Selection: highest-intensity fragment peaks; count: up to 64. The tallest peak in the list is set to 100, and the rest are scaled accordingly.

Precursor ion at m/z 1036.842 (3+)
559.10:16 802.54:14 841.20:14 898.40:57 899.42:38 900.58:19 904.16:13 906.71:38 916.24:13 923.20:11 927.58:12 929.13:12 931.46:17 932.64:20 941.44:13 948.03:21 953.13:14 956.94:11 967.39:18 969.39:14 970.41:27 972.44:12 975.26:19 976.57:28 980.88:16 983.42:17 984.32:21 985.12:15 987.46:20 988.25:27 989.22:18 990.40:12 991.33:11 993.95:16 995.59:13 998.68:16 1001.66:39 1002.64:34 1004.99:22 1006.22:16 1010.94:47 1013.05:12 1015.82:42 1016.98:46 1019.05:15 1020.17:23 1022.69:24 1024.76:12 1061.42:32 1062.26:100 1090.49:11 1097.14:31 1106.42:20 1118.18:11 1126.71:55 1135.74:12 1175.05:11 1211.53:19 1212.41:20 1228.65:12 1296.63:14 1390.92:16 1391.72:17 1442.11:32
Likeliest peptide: [+57.0215]-GLTDEDGLEPTIDKPLEDSQPLEMVGPR [10%]; alternatively GLTD[+57.0215]EDGLEPTIDKPLEDSQPLEMVGPR [5%]; alternatively GLTDED[+57.0215]GLEPTIDKPLEDSQPLEMVGPR [5%]; alternatively GLTDE[+57.0215]DGLEPTIDKPLEDSQPLEMVGPR [5%]
The fragments leave the site open.
Observed mass: 3107.504 Da
Assignments, assuming the first:
y8	898.40
y8 isotope	899.42
b17^2	941.44
b9-18	969.39
b9	987.46
b18^2	998.68
y18^2	1013.05
y19^2	1061.42
b20-18^2	1097.14
y11	1228.65
y25^2 or b25^2	1390.92

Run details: enzyme=trypsin. Precursors were fragmented using CID. The fragment scans are low resolution (about ±0.5 m/z).